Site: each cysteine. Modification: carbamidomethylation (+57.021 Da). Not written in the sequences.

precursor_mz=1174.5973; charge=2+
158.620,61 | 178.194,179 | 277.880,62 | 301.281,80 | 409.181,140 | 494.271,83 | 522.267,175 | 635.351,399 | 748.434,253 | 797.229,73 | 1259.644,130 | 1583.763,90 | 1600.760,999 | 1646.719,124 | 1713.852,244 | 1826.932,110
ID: VDGHLLLPEDLGENVLLGCER (0.90)
PTMs: only the fixed ones
Theoretical neutral mass: 2347.1842 Da
Bonds covered: 4 of 20
Neutral mass: 2347.180 Da
Stretches of unproven order: V1-H4, P8-R21
Marked peaks: y14 (1600.760); y15 +L (1713.852); y16 +L (1826.932); b4 (409.181); b5 +L (522.267); b6 +L (635.351); b7 +L (748.434); a5 (494.271)

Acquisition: Derived from Homo sapiens. The sample: material: retinal pigment epithelium, organelle-enriched fraction; clinical group: early AMD (Minnesota Grading System stage 2). Proteins were digested with trypsin. Instrument of acquisition: Orbitrap Fusion Lumos.